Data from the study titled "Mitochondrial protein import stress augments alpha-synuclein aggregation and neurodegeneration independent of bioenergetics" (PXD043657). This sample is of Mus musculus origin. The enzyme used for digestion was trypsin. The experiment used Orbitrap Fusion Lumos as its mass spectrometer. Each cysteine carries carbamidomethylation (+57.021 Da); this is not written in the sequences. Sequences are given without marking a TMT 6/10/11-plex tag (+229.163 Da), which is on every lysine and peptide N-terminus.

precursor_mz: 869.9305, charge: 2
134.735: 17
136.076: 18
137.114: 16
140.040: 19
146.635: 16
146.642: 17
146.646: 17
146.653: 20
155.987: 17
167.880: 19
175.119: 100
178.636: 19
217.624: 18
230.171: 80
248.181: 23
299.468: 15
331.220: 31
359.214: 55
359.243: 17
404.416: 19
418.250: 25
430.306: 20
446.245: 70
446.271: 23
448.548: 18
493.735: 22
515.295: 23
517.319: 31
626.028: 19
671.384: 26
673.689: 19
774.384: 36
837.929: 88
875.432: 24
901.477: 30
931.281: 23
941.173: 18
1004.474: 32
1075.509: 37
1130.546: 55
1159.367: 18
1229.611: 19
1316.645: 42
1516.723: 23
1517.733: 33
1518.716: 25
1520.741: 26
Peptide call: ESVGGDTEAM[Oxidation]ASALR
Chance of being right: 0.99
Formula: C67[13C]4H120N19[15N]O28S
Calculated monoisotopic mass: 1737.8406 Da
Mass error: +3.3 ppm
Share of listed intensity explained: 57%
Bond coverage: 9 of 14
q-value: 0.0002
Protein: Mannose-6-phosphate isomerase (Mpi, Q924M7)
Protein positions: 181-195
Organism: Mus musculus
Order taken from the database: V3-D6, M10-A11, A13-L14
Annotation:
ion	m/z
y1	175.119
y3	359.243
y4	446.271
b1	359.214
b2	446.245
b6	774.384
b7	875.432
b8	1004.474
b9	1075.509
y7-CH4SO	671.384
y9-CH4SO	901.477
y12-CH4SO	1130.546
y13-CH4SO	1229.611
y14-CH4SO	1316.645
a1	331.220
a2	418.250
precursor-CH4SO++	837.929
tag ion	230.171